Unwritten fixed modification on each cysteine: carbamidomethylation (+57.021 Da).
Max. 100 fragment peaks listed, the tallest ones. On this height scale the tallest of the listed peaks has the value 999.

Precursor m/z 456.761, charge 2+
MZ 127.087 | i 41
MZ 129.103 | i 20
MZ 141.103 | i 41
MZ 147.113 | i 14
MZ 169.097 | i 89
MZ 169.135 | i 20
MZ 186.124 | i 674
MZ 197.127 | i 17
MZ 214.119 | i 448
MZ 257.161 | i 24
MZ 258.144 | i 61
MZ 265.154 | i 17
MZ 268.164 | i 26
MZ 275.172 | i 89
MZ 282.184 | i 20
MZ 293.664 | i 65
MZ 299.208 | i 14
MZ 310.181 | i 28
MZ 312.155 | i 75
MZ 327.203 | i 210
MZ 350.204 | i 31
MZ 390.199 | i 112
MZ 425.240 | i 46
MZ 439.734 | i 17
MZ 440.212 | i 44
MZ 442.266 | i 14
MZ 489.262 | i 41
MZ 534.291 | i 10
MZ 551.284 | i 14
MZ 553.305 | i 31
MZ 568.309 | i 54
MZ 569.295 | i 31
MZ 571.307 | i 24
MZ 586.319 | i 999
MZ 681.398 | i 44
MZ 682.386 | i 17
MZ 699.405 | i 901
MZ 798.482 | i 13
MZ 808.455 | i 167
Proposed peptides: {"NVLPVDQK": "very high"}
Mods: none; Chemical formula: C40H69N11O13; Calculated mass: 911.5076 Da; Share of listed intensity explained: 89%; Source protein: Alpha-dioxygenase 1 (LOC101490863, A0A1S2XH76); Precursor neutral mass: 911.507 Da
What each peak is: {"y1-H2O": 129.103, "y1": 147.113, "internal PV-CO": 169.135, "a2": 186.124, "internal PV": 197.127, "b2": 214.119, "y2-H2O": 257.161, "y2-NH3": 258.144, "y2": 275.172, "y5++": 293.664, "a3": 299.208, "b3-NH3": 310.181, "internal PVD": 312.155, "b3": 327.203, "y6++": 350.204, "y3": 390.199, "internal LPVD": 425.240, "internal PVDQ": 440.212, "y4": 489.262, "y5-H2O": 568.309, "y5-NH3": 569.295, "y5": 586.319, "y6-H2O": 681.398, "y6-NH3": 682.386, "y6": 699.405, "y7": 798.482}

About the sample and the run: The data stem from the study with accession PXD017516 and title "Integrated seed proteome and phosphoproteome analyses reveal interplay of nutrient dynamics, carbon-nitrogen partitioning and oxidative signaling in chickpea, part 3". Derived from Cicer arietinum. Recorded for this sample: material: seed; extract: TiO2 phosphopeptide enrichment. Protease used: trypsin. The experiment used TripleTOF 6600 as its mass spectrometer.